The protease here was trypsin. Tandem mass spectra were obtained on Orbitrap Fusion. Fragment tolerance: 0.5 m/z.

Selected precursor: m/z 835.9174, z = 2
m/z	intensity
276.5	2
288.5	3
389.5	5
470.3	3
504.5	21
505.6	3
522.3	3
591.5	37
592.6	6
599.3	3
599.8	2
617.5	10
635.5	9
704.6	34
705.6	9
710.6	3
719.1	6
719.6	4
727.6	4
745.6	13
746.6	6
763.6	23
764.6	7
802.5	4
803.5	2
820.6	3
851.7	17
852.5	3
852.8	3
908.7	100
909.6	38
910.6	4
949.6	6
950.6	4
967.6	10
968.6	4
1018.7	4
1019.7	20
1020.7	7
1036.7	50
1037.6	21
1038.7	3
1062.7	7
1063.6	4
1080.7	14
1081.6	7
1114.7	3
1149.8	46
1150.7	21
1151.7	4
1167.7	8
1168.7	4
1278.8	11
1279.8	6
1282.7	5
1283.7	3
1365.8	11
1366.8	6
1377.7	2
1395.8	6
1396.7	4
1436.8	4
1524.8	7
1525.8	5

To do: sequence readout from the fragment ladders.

The 2+ precursor ion, m/z 835.9174, has neutral mass 1669.820 Da.

Beginning at water plus a proton (19.018), read the y ions from the C-terminus:
y(n) 504.5: +485.5 = an unresolved gap
y(n) 591.5: +87.0 = S
y(n) 704.6: +113.1 = L/I
y(n) 851.7: +147.1 = F
y(n) 908.7: +57.0 = G
y(n) 1036.7: +128.0 = K/Q
y(n) 1149.8: +113.1 = L/I
y(n) 1278.8: +129.0 = E
y(n) 1365.8: +87.0 = S
y(n) 1436.8: +71.0 = A
Last y -> MH+ (whole peptide): 234.0 = an unresolved gap

The b ladder begins at 1.007 (a proton) and is read from the N-terminus:
b(n) 522.3: +521.3 = an unresolved gap
b(n) 635.5: +113.2 = L/I
b(n) 763.6: +128.1 = K/Q
b(n) 820.6: +57.0 = G
b(n) 967.6: +147.0 = F
b(n) 1080.7: +113.1 = L/I
b(n) 1167.7: +87.0 = S
b(n) 1282.7: +115.0 = D
b(n) 1395.8: +113.1 = L/I
b(n) 1524.8: +129.0 = E
Interval from the last b ion to the full peptide (MH+ less H2O): 128.0 = K/Q

Partial sequence: [234.0 Da]ASEL(K/Q)GFLSDLE(K/Q). Each L may be isoleucine.

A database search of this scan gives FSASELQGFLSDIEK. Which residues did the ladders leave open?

234.0: FS, 234.100 by calculation
Calculated mass 1669.820 Da; observed 1669.820 Da.

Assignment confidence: 99%
Peak annotations: {"y4": 504.5, "y5": 591.5, "y6": 704.6, "y7": 851.7, "y8": 908.7, "y9": 1036.7, "y10": 1149.8, "y11": 1278.8, "y12": 1365.8, "y13": 1436.8, "y13²⁺": 719.1, "b5": 522.3, "b6": 635.5, "b7": 763.6, "b8": 820.6, "b9": 967.6, "b10": 1080.7, "b11": 1167.7, "b12": 1282.7, "b13": 1395.8, "b14": 1524.8, "y9-H2O": 1018.7, "y9-NH3": 1019.7, "b6-H2O": 617.5, "b7-H2O": 745.6, "b8-H2O": 802.5, "b9-H2O": 949.6, "b10-H2O": 1062.7, "b13-H2O": 1377.7, "y4 M+1": 505.6, "y5 M+1": 592.6, "y6 M+1": 705.6, "b7 M+1": 764.6, "y7 M+1": 852.5, "y8 M+1": 909.6, "b9 M+1": 968.6, "y9-NH3 M+1": 1020.7, "y9 M+1": 1037.6, "b10 M+1": 1081.6, "b11 M+1": 1168.7, "y11 M+1": 1279.8, "b12 M+1": 1283.7, "y12 M+1": 1366.8, "b13 M+1": 1396.7, "b14 M+1": 1525.8}